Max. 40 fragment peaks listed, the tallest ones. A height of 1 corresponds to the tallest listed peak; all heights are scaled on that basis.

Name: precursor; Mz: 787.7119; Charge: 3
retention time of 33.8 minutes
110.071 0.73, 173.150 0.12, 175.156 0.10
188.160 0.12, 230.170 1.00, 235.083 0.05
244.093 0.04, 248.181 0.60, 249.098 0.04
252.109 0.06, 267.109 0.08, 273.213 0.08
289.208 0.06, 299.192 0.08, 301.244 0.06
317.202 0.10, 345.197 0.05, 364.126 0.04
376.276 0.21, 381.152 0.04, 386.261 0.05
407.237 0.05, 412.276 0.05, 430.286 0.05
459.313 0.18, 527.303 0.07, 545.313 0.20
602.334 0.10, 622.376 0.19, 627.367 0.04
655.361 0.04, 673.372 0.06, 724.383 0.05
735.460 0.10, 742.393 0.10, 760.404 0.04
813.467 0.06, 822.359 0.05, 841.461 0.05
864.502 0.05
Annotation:
110.071	imm H
230.170	whole tag
244.093	int(DGA)
289.208	a1+
317.202	b1+
376.276	y1+
381.152	int(ENH)
412.276	b2-H2O+
430.286	b2+
459.313	y2-CH4SO+
527.303	b3-H2O+
545.313	b3+
602.334	b4+
655.361	b5-H2O+
673.372	b5+
742.393	b6-H2O+
760.404	b6+
841.461	b7-H2O+
Proposed sequence: [TMT6plex]-SLDGASVNENHEIY[Phospho]M[Oxidation]K[TMT6plex], probability 75%; alternatively [TMT6plex]-SLDGAS[Phospho]VNENHEIYM[Oxidation]K[TMT6plex], probability 15%
Neutral mass: 2360.114 Da

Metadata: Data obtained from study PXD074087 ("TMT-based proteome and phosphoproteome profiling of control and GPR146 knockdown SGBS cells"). The sample was obtained from Homo sapiens. The study asks how the orphan receptor GPR146 shapes protein abundance and phosphorylation signalling in human SGBS preadipocytes. Control and GPR146 knockdown cells (three replicates each) were multiplexed with TMT6plex and analysed as total proteome input and as TiO2-enriched phosphopeptides, each fractionated by high-pH reversed phase. Sample conditions: strain: SGBS; material: preadipocyte cells; extract: TiO2-enriched phosphopeptides; multiplexed conditions: control and GPR146 knockdown, 3 replicates each. Proteolytic enzyme: trypsin. The measurements used Orbitrap Fusion Lumos as the mass spectrometer and HCD for fragmentation.